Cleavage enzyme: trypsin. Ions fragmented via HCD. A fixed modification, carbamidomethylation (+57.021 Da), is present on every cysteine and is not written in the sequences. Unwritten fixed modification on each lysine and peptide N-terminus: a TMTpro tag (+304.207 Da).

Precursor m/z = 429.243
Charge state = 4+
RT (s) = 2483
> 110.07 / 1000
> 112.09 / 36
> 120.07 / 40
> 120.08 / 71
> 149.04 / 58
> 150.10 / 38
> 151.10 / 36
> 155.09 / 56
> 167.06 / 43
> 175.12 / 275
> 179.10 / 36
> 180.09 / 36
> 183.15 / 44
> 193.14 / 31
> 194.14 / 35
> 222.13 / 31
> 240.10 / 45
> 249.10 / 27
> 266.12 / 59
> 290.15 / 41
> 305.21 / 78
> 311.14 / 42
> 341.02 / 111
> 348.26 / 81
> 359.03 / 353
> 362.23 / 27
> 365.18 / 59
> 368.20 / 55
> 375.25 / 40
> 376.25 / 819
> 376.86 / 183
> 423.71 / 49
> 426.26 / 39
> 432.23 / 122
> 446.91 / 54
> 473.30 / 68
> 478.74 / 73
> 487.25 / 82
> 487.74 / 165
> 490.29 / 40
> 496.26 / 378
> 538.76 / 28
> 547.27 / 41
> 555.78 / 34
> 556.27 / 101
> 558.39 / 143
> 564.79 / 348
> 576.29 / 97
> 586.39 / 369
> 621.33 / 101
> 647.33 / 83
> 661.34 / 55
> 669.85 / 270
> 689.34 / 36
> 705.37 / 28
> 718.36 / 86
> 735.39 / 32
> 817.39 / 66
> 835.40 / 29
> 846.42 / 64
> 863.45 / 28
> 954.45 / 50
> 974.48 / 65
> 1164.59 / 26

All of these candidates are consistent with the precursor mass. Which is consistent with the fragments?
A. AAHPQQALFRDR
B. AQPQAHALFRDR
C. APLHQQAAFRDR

C, sequence APLHQQAAFRDR. The b and y ion matches total 5 for A, 5 for B and 18 for C.

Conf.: 99%
Matched peaks: {"imm(H)": 110.07, "imm(R-NH3)": 112.09, "imm(F)": 120.08, "y1": 175.12, "int. HQ": 266.12, "y2": 290.15, "intact tag": 305.21, "a1": 348.26, "b4(2+)": 362.23, "y6(2+)": 368.20, "b1": 376.25, "y9(3+)": 376.86, "y7-NH3(2+)": 423.71, "b5(2+)": 426.26, "y7(2+)": 432.23, "y11(3+)": 446.91, "b2": 473.30, "y8-H2O(2+)": 487.25, "y8-NH3(2+)": 487.74, "b6(2+)": 490.29, "y8(2+)": 496.26, "y9-H2O(2+)": 555.78, "y9-NH3(2+)": 556.27, "a3": 558.39, "y9(2+)": 564.79, "y4-NH3": 576.29, "b3": 586.39, "y10(2+)": 621.33, "y5-NH3": 647.33, "y11-NH3(2+)": 661.34, "y11(2+)": 669.85, "y6-NH3": 718.36, "y6": 735.39, "y7-NH3": 846.42, "y7": 863.45, "y8-NH3": 974.48}